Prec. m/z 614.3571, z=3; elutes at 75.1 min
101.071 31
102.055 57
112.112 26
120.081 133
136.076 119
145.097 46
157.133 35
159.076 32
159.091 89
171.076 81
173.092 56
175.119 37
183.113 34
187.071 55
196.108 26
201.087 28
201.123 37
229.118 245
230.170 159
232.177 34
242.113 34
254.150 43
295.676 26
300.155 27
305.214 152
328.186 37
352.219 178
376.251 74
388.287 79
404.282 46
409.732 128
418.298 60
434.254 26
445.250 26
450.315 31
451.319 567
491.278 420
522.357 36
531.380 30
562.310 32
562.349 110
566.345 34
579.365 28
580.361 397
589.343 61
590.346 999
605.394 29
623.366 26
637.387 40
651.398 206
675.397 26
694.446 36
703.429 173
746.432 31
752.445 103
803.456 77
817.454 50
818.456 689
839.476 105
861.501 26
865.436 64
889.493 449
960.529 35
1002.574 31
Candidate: [+304.2071]-ADVLDALSTAEK[+304.2071]
How sure: 99%
Lower-ranked matches: none found
Molecular formula: C68[13C]14H139N15[15N]4O27 | Intensity explained: 71% | Order not shown by the fragments: none
Peaks accounted for: y1 at 451.319 | y2 at 580.361 | y3 at 651.398 | y4 at 752.445 | y5 at 839.476 | b1 at 376.251 | b2 at 491.278 | b3 at 590.346 | b4 at 703.429 | b5 at 818.456 | b6 at 889.493 | b7 at 1002.574 | a3 at 562.349 | a6 at 861.501 | internal-TA-CO at 145.097 | internal-DA-CO at 159.076 | internal-TA at 173.092 | internal-LS-H2O at 183.113 | internal-DA at 187.071 | internal-AE at 201.087 | internal-LS at 201.123 | internal-LD at 229.118 | internal-LDA at 300.155 | internal-DVL at 328.186 | E immonium at 102.055 | cleaved tag at 305.214

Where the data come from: The sample was obtained from Arabidopsis thaliana. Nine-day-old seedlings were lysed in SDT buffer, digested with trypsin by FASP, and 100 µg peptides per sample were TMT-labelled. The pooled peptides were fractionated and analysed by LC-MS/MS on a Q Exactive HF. Recorded for this sample: material: seedlings; medium: MS solid medium. Proteins were proteolysed with trypsin. Acquisition details: instrument Q Exactive HF, fragmentation HCD.